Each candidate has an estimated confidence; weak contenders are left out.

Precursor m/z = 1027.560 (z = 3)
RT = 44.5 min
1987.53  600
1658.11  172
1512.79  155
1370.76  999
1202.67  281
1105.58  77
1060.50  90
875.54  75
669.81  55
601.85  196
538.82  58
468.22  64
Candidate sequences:
- AEIGDLITQLESKNPTPAPTEALFLLNGK (confidence 60%)
Peak annotations:
m/z 601.85: y11 2+
m/z 1202.67: y11
m/z 1370.76: y13
m/z 1512.79: b14

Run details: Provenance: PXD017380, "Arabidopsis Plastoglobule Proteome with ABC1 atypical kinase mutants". The sample comes from Arabidopsis thaliana. Experimental condition: strain: Col-0; time: 2.5 weeks growth; medium: soil, 16 hour photoperiod. The protein sample was treated with trypsin for digestion. These spectra were measured on Q Exactive.